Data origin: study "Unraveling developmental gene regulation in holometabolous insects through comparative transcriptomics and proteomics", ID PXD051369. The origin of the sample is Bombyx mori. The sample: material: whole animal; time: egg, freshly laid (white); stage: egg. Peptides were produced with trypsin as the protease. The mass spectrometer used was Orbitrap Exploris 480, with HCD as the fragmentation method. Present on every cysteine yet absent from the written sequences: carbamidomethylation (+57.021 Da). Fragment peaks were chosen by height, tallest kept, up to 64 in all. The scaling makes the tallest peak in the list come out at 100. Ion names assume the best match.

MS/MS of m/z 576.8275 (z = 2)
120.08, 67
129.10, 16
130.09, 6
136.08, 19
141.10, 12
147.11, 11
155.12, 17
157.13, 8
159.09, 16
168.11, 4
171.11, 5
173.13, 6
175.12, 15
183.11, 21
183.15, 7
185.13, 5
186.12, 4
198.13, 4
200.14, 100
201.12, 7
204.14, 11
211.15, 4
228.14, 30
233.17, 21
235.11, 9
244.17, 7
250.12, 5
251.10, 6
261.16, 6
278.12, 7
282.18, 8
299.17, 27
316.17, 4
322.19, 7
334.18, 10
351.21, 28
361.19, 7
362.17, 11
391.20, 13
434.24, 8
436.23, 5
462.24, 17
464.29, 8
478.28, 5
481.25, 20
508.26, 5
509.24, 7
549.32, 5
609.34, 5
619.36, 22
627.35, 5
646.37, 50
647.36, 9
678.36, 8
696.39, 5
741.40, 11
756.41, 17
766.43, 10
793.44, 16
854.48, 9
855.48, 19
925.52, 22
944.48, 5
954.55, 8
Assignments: imm(F) = 120.08 | y1-H2O = 129.10 | y1-NH3 = 130.09 | imm(Y) = 136.08 | y1 = 147.11 | internal-IA-CO = 157.13 | internal-IA = 185.13 | y2-H2O = 186.12 | a2 = 200.14 | y2 = 204.14 | b2 = 228.14 | internal-IF-CO = 233.17 | internal-NY-CO = 250.12 | internal-IF = 261.16 | internal-NY = 278.12 | b3 = 299.17 | y3-NH3 = 334.18 | y3 = 351.21 | internal-INY = 391.20 | internal-AINY = 462.24 | y4 = 464.29 | internal-YIFG = 481.25 | y5 = 627.35 | y6 = 741.40 | y7 = 854.48 | y8 = 925.52
Ranking:
- NIAINYIFGK | confident, 99%
Formula: C55H85N13O14
Explained intensity: 56%
Backbone bonds with an ion: 8 of 9
Protein: F-box domain-containing protein (A0A8R1WGV8)
Precursor neutral mass: 1151.640 Da